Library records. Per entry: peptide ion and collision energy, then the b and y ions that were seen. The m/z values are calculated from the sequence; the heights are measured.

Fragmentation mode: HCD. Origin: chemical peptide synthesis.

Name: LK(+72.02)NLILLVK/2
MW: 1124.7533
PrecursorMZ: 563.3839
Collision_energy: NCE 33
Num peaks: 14
147.113 39 y1
246.181 22 y2
314.207 40 b2
359.265 22 y3
428.250 26 b3
472.349 30 y4
506.842 11 y8²⁺
541.334 19 b4
585.433 20 y5
654.419 14 b5
698.517 19 y6
767.503 11 b6
812.560 100 y7
1012.677 33 y8

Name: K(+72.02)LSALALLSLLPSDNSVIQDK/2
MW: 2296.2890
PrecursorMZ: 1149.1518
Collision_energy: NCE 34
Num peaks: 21
147.113 9 y1
262.140 10 y2
314.207 28 b2
390.198 13 y3
401.239 17 b3
472.277 14 b4
503.282 23 y4
585.361 17 b5
602.351 11 y5
656.398 23 b6
689.383 7 y6
769.482 12 b7
803.426 18 y7
882.566 6 b8
918.453 8 y8
1005.485 5 y9
1102.537 100 y10
1215.622 29 y11
1328.706 12 y12
1415.738 20 y13
1528.822 9 y14

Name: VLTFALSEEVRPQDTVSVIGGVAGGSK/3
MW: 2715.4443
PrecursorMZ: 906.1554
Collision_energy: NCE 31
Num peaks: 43
147.113 19 y1
213.160 50 b2
234.145 6 y2
288.161 2 y7²⁺
291.166 16 y3
314.207 73 b3
348.188 24 y4
373.214 11 y9²⁺
419.225 39 y5
461.276 5 b4
466.264 1 y11²⁺
518.293 4 y6
532.313 4 b5
575.315 8 y7
623.346 3 b11²⁺
632.336 41 y8
645.397 5 b6
736.391 10 y16²⁺
745.420 34 y9
793.415 10 b14²⁺
814.442 19 y17²⁺
843.938 2 b15²⁺
844.489 9 y10
861.472 1 b8
863.976 6 y18²⁺
928.497 23 y19²⁺
931.521 21 y11
990.514 1 b9
993.019 23 y20²⁺
1030.589 2 y12
1036.535 100 y21²⁺
1089.583 3 b10
1093.077 89 y22²⁺
1128.595 59 y23²⁺
1131.637 11 y13
1202.129 35 y24²⁺
1213.650 2 b24²⁺
1245.684 6 b11
1252.653 34 y25²⁺
1374.722 1 y15
1470.795 8 b13
1471.775 2 y16
1785.938 2 b16

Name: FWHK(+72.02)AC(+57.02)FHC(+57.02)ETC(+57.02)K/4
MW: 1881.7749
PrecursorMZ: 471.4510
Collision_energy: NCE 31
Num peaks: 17
147.113 100 y1
204.599 6 y3²⁺
236.111 27 b3²⁺
334.155 9 b2
336.169 16 b4²⁺
371.687 4 b5²⁺
451.703 3 b6²⁺
526.220 3 b11³⁺
537.234 4 y4
671.330 5 b4
742.367 9 b5
775.321 1 y11²⁺
834.323 1 y6
868.842 3 b12²⁺
902.398 1 b6
1212.459 2 y9
1549.635 1 y11